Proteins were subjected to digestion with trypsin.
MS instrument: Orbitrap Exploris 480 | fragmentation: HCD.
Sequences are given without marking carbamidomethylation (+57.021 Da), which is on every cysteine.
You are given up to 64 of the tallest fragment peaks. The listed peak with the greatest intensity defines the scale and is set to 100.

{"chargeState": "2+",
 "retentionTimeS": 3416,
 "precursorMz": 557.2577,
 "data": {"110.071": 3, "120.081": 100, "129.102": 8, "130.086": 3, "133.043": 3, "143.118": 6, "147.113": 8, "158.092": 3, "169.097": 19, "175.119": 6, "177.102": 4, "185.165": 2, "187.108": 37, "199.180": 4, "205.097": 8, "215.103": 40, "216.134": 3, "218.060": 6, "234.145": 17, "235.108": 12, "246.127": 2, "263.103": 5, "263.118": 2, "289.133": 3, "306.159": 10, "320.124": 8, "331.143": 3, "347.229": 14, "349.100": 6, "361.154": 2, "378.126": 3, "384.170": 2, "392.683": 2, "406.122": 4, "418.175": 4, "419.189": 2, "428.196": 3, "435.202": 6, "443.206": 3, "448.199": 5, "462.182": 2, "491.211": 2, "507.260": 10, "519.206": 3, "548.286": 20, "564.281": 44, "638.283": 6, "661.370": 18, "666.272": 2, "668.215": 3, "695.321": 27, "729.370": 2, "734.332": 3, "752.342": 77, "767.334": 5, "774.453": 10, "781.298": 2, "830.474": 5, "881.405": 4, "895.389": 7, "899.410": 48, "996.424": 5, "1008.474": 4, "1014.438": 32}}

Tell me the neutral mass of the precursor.
The calculation (m/z − 1.00728) × 2 returns 1112.501 Da.

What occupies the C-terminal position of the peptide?
Lysine (K)

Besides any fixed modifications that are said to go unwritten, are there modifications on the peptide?
Modifications to report: none.

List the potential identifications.
VDFGMGCLSK 99%

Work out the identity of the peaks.
immonium F 120.081; y1-H2O 129.102; y1-NH3 130.086; immonium C(cam) 133.043; y1 147.113; int FG-CO 177.102; a2 187.108; int FG 205.097; b2 215.103; y2-H2O 216.134; int GC 218.060; y2 234.145; int DF-CO 235.108; int DF 263.103; int DFG 320.124; int GCL 331.143; y3 347.229; int MGC 349.100; int CLS 361.154; int GMGC 406.122; int GCLS 418.175; b4 419.189; int MGCL 462.182; y4 507.260; y5 564.281; y6 695.321; y7-H2O 734.332; y7 752.342; y8-H2O 881.405; y8 899.410; y9-H2O 996.424; y9 1014.438
Probable second peptide in the scan: KHGEDAEQLILEMR, charge 3, m/z 556.95; its peaks: y1 175.119; y2 306.159; y3 435.202; y4 548.286; y5 661.370; b7 767.334; y6 774.453; b8 895.389; b9 1008.474